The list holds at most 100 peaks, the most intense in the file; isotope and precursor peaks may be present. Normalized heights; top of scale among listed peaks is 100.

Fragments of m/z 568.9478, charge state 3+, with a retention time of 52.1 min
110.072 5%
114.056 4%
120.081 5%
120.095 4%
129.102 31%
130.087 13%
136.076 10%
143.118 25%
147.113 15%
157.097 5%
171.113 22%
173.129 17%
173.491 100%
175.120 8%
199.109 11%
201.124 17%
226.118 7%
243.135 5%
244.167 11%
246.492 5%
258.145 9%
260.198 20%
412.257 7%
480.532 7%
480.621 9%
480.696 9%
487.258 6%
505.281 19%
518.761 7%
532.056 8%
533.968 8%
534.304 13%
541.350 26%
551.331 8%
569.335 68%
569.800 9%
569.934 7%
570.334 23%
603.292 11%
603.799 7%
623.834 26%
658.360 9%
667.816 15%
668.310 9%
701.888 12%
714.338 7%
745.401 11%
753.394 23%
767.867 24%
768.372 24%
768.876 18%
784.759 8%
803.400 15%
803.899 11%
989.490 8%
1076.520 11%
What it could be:
  VASLEESEGNK(+58.01)QDLK: 0.70
  something unlisted: 0.30
Measured neutral mass: 1703.822 Da
Peak assignments:
* 129.10 = y1-H2O+
* 130.09 = y1-NH3+
* 143.12 = a2+
* 147.11 = y1+
* 171.11 = b2+
* 258.15 = b3+
* 260.20 = y2+
* 603.29 = y10++
* 603.80 = y10++ isotope
* 667.82 = y11++
* 767.87 = y13++
* 768.37 = y13++ isotope
* 768.88 = y13++ 2nd isotope
* 989.49 = y8+
* 1076.52 = y9+

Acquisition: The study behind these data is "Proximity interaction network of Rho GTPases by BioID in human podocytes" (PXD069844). Species: Homo sapiens. Sample details: material: immortalized podocytes, streptavidin pulldown; treatment: BioID bait Cdc42; genotype: wild type. Peptides were produced with trypsin as the protease. Acquisition was done on Orbitrap Fusion.